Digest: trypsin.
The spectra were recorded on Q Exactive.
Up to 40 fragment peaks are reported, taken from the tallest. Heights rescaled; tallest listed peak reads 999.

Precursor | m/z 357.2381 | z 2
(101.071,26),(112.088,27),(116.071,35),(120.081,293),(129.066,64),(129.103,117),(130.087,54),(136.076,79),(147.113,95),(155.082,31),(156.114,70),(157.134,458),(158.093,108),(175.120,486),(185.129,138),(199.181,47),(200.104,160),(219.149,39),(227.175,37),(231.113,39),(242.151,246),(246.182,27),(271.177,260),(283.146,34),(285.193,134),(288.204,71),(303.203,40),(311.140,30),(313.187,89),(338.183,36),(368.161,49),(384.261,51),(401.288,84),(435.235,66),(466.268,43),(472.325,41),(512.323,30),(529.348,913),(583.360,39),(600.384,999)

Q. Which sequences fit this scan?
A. IAGAILR - firm

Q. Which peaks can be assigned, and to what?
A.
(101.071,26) [int AG-CO],(112.088,27) [imm. R-NH3],(116.071,35) [?],(120.081,293) [?],(129.066,64) [int AG],(129.103,117) [?],(130.087,54) [?],(136.076,79) [?],(147.113,95) [?],(155.082,31) [?],(156.114,70) [?],(157.134,458) [a2],(158.093,108) [y1-NH3],(175.120,486) [y1],(185.129,138) [b2],(199.181,47) [int IL-CO],(200.104,160) [int AGA],(219.149,39) [?],(227.175,37) [int IL],(231.113,39) [?],(242.151,246) [b3],(246.182,27) [?],(271.177,260) [y2-NH3],(283.146,34) [?],(285.193,134) [a4],(288.204,71) [y2],(303.203,40) [?],(311.140,30) [?],(313.187,89) [b4],(338.183,36) [?],(368.161,49) [?],(384.261,51) [y3-NH3],(401.288,84) [y3],(435.235,66) [?],(466.268,43) [?],(472.325,41) [y4],(512.323,30) [y5-NH3],(529.348,913) [y5],(583.360,39) [y6-NH3],(600.384,999) [y6]

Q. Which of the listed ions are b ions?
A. b2, b3 and b4.

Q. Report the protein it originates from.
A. L-lactate dehydrogenase (ldh, A0AA87NS88, Treponema medium), residues 244 to 250.

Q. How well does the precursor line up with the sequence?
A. That is an error of +2.9 ppm, since the calculated m/z is 357.2371.